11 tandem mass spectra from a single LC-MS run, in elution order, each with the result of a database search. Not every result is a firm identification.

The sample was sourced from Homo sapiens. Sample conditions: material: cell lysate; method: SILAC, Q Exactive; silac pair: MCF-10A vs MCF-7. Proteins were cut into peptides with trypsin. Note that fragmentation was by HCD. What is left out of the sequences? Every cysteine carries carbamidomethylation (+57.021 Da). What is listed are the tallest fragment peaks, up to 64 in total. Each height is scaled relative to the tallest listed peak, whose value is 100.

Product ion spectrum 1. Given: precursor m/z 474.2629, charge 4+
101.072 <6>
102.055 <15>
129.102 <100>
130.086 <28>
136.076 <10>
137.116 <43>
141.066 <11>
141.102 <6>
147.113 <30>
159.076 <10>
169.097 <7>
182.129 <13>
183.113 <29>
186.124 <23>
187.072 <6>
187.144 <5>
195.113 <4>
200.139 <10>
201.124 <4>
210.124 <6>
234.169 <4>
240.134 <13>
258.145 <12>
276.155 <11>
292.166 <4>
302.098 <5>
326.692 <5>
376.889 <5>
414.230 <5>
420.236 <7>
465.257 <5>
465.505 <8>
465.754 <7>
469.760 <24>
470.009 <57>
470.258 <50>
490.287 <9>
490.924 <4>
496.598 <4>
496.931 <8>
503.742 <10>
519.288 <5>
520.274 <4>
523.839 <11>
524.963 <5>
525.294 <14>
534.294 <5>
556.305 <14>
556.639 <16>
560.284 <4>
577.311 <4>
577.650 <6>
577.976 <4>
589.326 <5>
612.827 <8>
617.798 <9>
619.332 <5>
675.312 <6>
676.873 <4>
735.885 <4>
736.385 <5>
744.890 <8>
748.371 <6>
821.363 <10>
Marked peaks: 147.113 [y1]; 276.155 [y2]; 490.287 [y4]; 619.332 [y5]; 748.371 [y6]; 612.827 [y10++]; 676.873 [y11++]; 556.305 [y14+++]; 589.326 [y15+++]; 129.102 [y1-H2O]; 130.086 [y1-NH3]; 258.145 [y2-H2O]; 210.124 [b2-H2O]; 326.692 [b6-H2O++]; 744.890 [b13-NH3++]; 101.072 [a1]; 200.139 [a2]; 469.760 [parent-H2O++++]; 470.009 [parent-NH3++++]; 102.055 [immonium E]; 136.076 [immonium Y]; 470.258 [parent-NH3++++ isotope]; 556.639 [y14+++ isotope]
Possible peptides:
1. QVGKEKGKYKEETIEK [0.99]
Molecular formula: C83H140N22O28; Calculated mass: 1893.0207 Da; Intensity explained: 56%; Protein match: Large ribosomal subunit protein uL24 (RPL26, P61254); Location: 127-142; Stretches of unproven order: G3-E5, G7-K10, T13-I14

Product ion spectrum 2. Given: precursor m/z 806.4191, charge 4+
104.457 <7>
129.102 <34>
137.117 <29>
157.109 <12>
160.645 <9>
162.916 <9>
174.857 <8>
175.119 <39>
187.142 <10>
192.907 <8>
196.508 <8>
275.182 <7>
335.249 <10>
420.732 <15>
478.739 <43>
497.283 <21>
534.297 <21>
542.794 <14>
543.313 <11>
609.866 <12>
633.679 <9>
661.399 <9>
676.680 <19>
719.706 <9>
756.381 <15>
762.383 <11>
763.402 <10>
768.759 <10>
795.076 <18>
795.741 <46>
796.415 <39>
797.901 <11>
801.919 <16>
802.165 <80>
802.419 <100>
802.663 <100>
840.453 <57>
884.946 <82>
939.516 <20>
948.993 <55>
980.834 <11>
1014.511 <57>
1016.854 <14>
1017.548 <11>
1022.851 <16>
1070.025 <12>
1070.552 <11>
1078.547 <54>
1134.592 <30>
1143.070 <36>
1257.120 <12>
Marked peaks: 175.119 [y1]; 478.739 [y7++]; 542.794 [y8++]; 884.946 [y14++]; 948.993 [y15++]; 1014.511 [y16++]; 676.680 [y16+++]; 1078.547 [y17++]; 795.076 [y19+++]; 1022.851 [y25+++]; 497.283 [b4]; 840.453 [b7]; 420.732 [b7++]; 939.516 [b8]; 534.297 [b9++]; 763.402 [b13++]; 1016.854 [b25+++]; 157.109 [y1-H2O]; 1070.025 [y17-NH3++]; 801.919 [parent-H2O++++]; 802.165 [parent-NH3++++]; 802.419 [parent-NH3++++ isotope]; 802.663 [parent-NH3++++ 2nd isotope]
Possible peptides:
1. RKPDTIEVQQMKAQAREEKHQKQMER [0.90]
Molecular formula: C133H228N46O43S2; Calculated mass: 3221.6510 Da; Intensity explained: 67%; Protein match: Moesin (MSN, P26038); Location: 295-320; Stretches of unproven order: K2-D4, T5-E7, Q14-E18, H20-E25

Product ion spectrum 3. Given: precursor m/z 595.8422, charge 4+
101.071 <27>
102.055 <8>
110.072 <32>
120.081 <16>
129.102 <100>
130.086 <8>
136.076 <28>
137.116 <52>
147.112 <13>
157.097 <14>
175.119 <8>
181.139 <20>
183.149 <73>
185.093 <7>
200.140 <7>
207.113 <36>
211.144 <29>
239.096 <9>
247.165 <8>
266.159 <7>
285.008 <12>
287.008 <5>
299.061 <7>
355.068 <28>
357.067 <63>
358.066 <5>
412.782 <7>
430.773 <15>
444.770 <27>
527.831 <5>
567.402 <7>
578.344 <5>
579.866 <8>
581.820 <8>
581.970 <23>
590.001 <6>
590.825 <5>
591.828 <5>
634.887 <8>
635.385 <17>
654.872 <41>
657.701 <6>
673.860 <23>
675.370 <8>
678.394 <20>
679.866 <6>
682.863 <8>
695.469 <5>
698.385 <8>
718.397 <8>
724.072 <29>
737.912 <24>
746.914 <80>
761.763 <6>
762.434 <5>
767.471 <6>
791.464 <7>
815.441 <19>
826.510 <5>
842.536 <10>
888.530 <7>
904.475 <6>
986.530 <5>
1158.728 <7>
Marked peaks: 147.112 [y1]; 412.782 [y6++]; 654.872 [y10++]; 698.385 [y11++]; 746.914 [y12++]; 815.441 [y13++]; 657.701 [y16+++]; 724.072 [y18+++]; 761.763 [y19+++]; 211.144 [b2]; 888.530 [b8]; 444.770 [b8++]; 129.102 [y1-H2O]; 130.086 [y1-NH3]; 737.912 [y12-H2O++]; 183.149 [a2]; 102.055 [immonium E]; 110.072 [immonium H]
Possible peptides:
1. PLAKDLLHPSPEEEKRKHKK [0.90]
Molecular formula: C106H178N32O30; Calculated mass: 2379.3387 Da; Intensity explained: 46%; Protein match: Small ribosomal subunit protein eS27 (RPS27, P42677); Location: 2-21; Stretches of unproven order: A3-K4, D5-L7, P11-E14, K15-K19

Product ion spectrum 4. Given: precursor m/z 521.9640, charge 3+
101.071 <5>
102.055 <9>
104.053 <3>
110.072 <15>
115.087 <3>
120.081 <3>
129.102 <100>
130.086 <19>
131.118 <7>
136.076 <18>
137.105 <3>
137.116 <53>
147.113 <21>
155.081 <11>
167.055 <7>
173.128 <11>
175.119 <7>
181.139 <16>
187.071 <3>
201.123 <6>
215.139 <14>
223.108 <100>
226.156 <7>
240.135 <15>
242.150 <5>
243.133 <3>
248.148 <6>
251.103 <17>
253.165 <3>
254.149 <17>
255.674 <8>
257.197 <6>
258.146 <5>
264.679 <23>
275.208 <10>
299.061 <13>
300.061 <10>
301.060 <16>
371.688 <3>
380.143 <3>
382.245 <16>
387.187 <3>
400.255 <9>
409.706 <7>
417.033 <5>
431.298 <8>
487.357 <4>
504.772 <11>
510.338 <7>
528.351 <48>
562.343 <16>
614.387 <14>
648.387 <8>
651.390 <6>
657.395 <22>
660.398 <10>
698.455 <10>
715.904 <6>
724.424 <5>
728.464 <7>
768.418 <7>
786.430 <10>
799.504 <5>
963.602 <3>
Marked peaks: 147.113 [y1]; 275.208 [y2]; 431.298 [y4]; 528.351 [y5]; 264.679 [y5++]; 728.464 [y7]; 799.504 [y8]; 400.255 [y8++]; 657.395 [y12++]; 251.103 [b2]; 380.143 [b3]; 129.102 [y1-H2O]; 130.086 [y1-NH3]; 257.197 [y2-H2O]; 648.387 [y12-H2O++]; 409.706 [b7-H2O++]; 223.108 [a2]; 254.149 [internal-PGV]; 382.245 [internal-PGVK]; 387.187 [internal-EKE]; 102.055 [immonium E]; 136.076 [immonium Y]
Possible peptides:
1. SYEKEKASLPGVKK [0.99]
Molecular formula: C70H118N18O22; Calculated mass: 1562.8668 Da; Intensity explained: 56%; Protein match: Elongation factor 1-beta (EEF1B2, P24534); Location: 61-74; Stretches of unproven order: S1-Y2, K4-K6, S8-L9, G11-V12

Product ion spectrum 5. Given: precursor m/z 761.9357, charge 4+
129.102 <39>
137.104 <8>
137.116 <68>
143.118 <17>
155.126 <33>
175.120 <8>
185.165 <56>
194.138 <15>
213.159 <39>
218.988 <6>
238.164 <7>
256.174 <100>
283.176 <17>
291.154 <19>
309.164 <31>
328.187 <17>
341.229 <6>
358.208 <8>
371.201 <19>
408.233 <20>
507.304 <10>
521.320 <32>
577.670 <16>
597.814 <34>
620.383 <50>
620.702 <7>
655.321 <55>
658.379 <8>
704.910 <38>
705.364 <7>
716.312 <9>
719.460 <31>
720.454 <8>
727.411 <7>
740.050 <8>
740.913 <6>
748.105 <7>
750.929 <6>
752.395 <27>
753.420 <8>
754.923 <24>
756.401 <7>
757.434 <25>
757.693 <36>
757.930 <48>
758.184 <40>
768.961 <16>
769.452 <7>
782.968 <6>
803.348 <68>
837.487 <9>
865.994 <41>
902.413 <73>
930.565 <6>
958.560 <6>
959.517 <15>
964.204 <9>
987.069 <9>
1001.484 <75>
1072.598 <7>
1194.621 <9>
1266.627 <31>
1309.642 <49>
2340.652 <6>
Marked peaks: 175.120 [y1]; 704.910 [y12++]; 768.961 [y13++]; 837.487 [y14++]; 865.994 [y15++]; 577.670 [y15+++]; 987.069 [y17++]; 658.379 [y17+++]; 748.105 [y20+++]; 341.229 [b3]; 959.517 [b9]; 1072.598 [b10]; 754.923 [b14++]; 757.434 [parent-H2O++++]
Possible peptides:
1. ALRYPMAVGLNKGHKVTKNVSKPRHSR [0.90]
Molecular formula: C133H226N46O34S; Calculated mass: 3043.7090 Da; Intensity explained: 15%; Protein match: Large ribosomal subunit protein eL36 (RPL36, Q9Y3U8); Location: 2-28; Stretches of unproven order: A1-R3, Y4-A7, V8-G9, N11-K12, V16-S26

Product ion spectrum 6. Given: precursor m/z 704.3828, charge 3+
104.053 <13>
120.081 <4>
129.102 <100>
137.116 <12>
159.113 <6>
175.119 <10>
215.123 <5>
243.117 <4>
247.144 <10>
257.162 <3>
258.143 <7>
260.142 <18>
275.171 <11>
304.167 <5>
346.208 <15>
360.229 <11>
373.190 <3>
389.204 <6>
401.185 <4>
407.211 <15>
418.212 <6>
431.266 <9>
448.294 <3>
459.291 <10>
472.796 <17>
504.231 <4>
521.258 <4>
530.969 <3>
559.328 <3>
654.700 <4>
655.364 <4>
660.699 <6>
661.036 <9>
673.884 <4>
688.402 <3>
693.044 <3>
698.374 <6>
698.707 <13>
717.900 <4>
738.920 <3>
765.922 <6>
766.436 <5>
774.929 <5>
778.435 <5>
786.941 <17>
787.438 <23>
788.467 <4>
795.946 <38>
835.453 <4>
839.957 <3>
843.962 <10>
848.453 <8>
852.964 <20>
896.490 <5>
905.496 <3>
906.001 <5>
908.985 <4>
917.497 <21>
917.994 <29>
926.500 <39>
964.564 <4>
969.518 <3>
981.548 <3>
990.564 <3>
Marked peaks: 175.119 [y1]; 472.796 [y7++]; 673.884 [y11++]; 795.946 [y13++]; 852.964 [y14++]; 926.500 [y15++]; 660.699 [y16+++]; 260.142 [b2]; 407.211 [b3]; 521.258 [b4]; 786.941 [y13-H2O++]; 787.438 [y13-NH3++]; 843.962 [y14-H2O++]; 917.497 [y15-H2O++]; 917.994 [y15-NH3++]; 981.548 [y16-H2O++]; 243.117 [b2-NH3]; 389.204 [b3-H2O]; 504.231 [b4-NH3]; 698.374 [parent-H2O+++]; 698.707 [parent-NH3+++]; 247.144 [internal-FV]; 104.053 [immonium M]; 120.081 [immonium F]; 661.036 [y16+++ isotope]
Possible peptides:
1. MKFNPFVTSDRSKNRKR [0.90]
Molecular formula: C91H151N31O25S; Calculated mass: 2110.1218 Da; Intensity explained: 53%; Stretches of unproven order: P5-F6, V7-D10, R11-K16

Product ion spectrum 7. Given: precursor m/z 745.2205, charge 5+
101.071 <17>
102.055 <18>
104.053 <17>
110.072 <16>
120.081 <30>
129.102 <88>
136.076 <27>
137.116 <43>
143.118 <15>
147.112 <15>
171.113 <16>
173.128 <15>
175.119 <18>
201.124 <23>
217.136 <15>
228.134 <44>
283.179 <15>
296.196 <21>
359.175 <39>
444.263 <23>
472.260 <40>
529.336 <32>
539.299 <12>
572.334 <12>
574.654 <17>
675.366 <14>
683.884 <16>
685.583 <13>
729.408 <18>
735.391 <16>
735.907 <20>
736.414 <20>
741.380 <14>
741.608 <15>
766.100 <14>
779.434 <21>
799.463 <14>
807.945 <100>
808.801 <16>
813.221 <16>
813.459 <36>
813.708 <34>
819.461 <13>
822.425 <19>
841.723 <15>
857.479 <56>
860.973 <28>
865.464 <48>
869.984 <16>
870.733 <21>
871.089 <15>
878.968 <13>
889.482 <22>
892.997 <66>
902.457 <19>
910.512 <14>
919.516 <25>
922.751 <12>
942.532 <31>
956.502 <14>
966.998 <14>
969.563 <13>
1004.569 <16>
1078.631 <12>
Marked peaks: 147.112 [y1]; 529.336 [y5]; 779.434 [y16++]; 807.945 [y17++]; 857.479 [y18++]; 892.997 [y19++]; 942.532 [y20++]; 799.463 [y25+++]; 228.134 [b3]; 359.175 [b4]; 472.260 [b5]; 819.461 [b16++]; 869.984 [b17++]; 919.516 [b18++]; 1004.569 [b20++]; 129.102 [y1-H2O]; 860.973 [b17-H2O++]; 910.512 [b18-H2O++]; 444.263 [a5]; 741.608 [parent-NH3^5]; 143.118 [internal-GI-CO]; 171.113 [internal-GI]; 173.128 [internal-TV-CO]; 201.124 [internal-TV]; 101.071 [immonium Q]; 102.055 [immonium E]; 104.053 [immonium M]
Possible peptides:
1. GGIMLPEKSQGKVLQATVVAVGSGSKGKGGEIQPVSVK isolated at M+1 [0.90]
Molecular formula: C162H282N46O51S; Calculated mass: 3720.0608 Da; Intensity explained: 53%; Protein match: 10 kDa heat shock protein, mitochondrial (HSPE1, P61604); Location: 29-66; Stretches of unproven order: G1-I3, P6-V13, L14-A16, S23-Q33, P34-V37

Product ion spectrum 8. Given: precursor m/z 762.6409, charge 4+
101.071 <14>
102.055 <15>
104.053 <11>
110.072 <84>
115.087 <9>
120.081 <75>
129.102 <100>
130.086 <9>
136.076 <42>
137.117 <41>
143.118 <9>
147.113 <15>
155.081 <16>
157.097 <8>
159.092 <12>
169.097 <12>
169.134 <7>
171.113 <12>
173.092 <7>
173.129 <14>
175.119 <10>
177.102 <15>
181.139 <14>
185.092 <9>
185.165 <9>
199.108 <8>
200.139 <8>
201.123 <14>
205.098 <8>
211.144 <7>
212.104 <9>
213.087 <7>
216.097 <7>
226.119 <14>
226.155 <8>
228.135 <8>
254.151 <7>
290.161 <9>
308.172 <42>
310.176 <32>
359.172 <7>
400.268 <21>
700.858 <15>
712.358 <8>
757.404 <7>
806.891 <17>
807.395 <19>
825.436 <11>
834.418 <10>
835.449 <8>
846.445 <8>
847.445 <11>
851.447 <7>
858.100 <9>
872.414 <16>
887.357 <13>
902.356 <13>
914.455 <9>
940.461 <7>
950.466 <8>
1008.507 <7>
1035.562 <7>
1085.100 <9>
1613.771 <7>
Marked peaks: 147.113 [y1]; 310.176 [y2]; 712.358 [y6]; 825.436 [y7]; 940.461 [y8]; 700.858 [y12++]; 806.891 [y14++]; 872.414 [y15++]; 858.100 [y23+++]; 171.113 [b2]; 308.172 [b3]; 834.418 [b8]; 129.102 [y1-H2O]; 130.086 [y1-NH3]; 290.161 [b3-H2O]; 143.118 [a2]; 155.081 [internal-AT-H2O]; 169.097 [internal-PA]; 173.092 [internal-AT]; 173.129 [internal-IS-CO]; 185.092 [internal-PD-CO]; 200.139 [internal-KA]; 201.123 [internal-IS]; 212.104 [internal-PN]; 213.087 [internal-PD]; 359.172 [internal-PNF]; 101.071 [immonium Q]; 104.053 [immonium M]; 110.072 [immonium H]; 120.081 [immonium F]; 136.076 [immonium Y]; 807.395 [y14++ isotope]
Possible peptides:
1. IGHPAPNFKATAVMPDGQFKDISLSDYK [0.90]
Molecular formula: C138H211N35O41S; Calculated mass: 3046.5222 Da; Intensity explained: 66%; Protein match: Peroxiredoxin-1 (PRDX1, Q06830); Location: 8-35; Stretches of unproven order: I1-G2, P4-A5, P6-F8, K9-V13, P15-D16, G17-K20, S23-D26

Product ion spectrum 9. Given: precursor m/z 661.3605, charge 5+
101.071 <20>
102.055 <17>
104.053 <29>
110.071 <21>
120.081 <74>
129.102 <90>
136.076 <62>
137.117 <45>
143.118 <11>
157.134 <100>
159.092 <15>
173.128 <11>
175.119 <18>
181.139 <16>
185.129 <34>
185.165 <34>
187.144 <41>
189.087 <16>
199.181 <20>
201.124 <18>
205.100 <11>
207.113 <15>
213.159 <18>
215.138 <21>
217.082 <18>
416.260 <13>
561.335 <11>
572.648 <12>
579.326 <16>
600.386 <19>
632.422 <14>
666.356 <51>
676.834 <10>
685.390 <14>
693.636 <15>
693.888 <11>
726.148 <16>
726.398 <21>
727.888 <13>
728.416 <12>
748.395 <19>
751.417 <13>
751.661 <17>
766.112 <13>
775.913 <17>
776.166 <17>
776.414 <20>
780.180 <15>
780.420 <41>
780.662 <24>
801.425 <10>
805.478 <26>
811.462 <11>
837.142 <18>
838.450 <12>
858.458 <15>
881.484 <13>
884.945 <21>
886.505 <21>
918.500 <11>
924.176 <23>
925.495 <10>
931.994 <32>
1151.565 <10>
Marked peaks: 600.386 [y5]; 886.505 [y14++]; 685.390 [y17+++]; 837.142 [y21+++]; 924.176 [y23+++]; 185.129 [b2]; 129.102 [y1-H2O]; 157.134 [a2]; 101.071 [immonium Q]; 104.053 [immonium M]; 120.081 [immonium F]; 159.092 [immonium W]
Possible peptides:
1. ALDTMNFDVIKGKPVRIMWSQRDPSLRK isolated at M+1 [0.55]
2. anything else [0.45]

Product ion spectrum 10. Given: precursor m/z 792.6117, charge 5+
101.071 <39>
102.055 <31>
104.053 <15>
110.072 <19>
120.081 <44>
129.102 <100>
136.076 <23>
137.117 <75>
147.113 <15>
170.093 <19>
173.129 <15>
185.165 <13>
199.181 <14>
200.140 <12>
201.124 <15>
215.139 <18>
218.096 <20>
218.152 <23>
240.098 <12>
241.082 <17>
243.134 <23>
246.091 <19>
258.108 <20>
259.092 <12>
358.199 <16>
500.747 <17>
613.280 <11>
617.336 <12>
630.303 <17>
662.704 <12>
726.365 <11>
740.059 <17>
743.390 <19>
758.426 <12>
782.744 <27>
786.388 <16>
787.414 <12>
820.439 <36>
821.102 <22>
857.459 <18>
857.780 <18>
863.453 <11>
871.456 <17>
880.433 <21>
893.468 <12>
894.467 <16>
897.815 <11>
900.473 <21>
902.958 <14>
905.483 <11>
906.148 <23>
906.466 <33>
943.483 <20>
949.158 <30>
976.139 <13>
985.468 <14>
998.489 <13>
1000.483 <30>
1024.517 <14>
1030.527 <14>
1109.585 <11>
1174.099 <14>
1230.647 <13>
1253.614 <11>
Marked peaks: 147.113 [y1]; 218.152 [y2]; 1109.585 [y19++]; 740.059 [y19+++]; 1174.099 [y20++]; 1230.647 [y21++]; 863.453 [y22+++]; 906.466 [y23+++]; 630.303 [b5]; 743.390 [b6]; 871.456 [b7]; 1000.483 [b8]; 500.747 [b8++]; 129.102 [y1-H2O]; 200.140 [y2-H2O]; 201.124 [y2-NH3]; 613.280 [b5-NH3]; 726.365 [b6-NH3]; 101.071 [immonium Q]; 102.055 [immonium E]; 104.053 [immonium M]
Possible peptides:
1. KMQQNIQELEEQLEEEESARQ(+0.98)KLQLEKVTTEAK [0.40]
2. KMQQNIQELEEQLEEEESARQKLQ(+0.98)LEKVTTEAK [0.40]
3. KMQQNIQELEEQLEEEESARQKLQLEKVTTEAK isolated at M+1 [0.10]
Protein match: Myosin-9 (MYH9, P35579); Location: 940-972

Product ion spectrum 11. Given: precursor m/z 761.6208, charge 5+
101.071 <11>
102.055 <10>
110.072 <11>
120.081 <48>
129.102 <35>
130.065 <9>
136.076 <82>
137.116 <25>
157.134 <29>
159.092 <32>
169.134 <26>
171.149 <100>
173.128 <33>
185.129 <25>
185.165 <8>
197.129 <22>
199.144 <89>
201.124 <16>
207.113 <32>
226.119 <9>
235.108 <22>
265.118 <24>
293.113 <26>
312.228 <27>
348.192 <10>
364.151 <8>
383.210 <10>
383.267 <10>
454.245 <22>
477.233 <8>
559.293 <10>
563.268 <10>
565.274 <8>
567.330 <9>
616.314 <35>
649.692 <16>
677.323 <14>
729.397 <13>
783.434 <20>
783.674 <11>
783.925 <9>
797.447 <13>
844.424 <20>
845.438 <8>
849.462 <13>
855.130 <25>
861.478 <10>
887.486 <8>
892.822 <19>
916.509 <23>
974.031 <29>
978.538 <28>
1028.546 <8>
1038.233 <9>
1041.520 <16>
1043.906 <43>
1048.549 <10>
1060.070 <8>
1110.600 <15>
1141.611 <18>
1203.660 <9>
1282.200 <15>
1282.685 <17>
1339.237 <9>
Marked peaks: 797.447 [y13++]; 861.478 [y14++]; 974.031 [y16++]; 649.692 [y16+++]; 1060.070 [y18++]; 1110.600 [y19++]; 783.434 [y20+++]; 1282.200 [y23++]; 855.130 [y23+++]; 892.822 [y24+++]; 916.509 [y25+++]; 978.538 [y26+++]; 1043.906 [y28+++]; 199.144 [b2]; 312.228 [b3]; 383.267 [b4]; 1141.611 [b22++]; 129.102 [y1-H2O]; 171.149 [a2]; 157.134 [internal-LA-CO]; 169.134 [internal-PV-CO]; 185.129 [internal-LA]; 197.129 [internal-PV]; 207.113 [internal-AY-CO]; 226.119 [internal-PQ]; 235.108 [internal-AY]; 265.118 [internal-YE-CO]; 293.113 [internal-YE]; 348.192 [internal-LAY]; 364.151 [internal-AYE]; 383.210 [internal-PVW]; 454.245 [internal-PVWA]; 477.233 [internal-LAYE]; 567.330 [internal-PVWAI]; 101.071 [immonium Q]; 102.055 [immonium E]; 110.072 [immonium H]; 136.076 [immonium Y]; 159.092 [immonium W]
Possible peptides:
1. VVLAYEPVWAIGTGKTATPQQAQEVHEKLRGWLK [0.90]
Molecular formula: C175H275N47O48; Calculated mass: 3803.0523 Da; Intensity explained: 72%; Protein match: Triosephosphate isomerase (TPI1, P60174); Location: 161-194; Stretches of unproven order: Y5-E6, P7-V8, G12-G14, A17-T18, P19-Q20, Q23-K34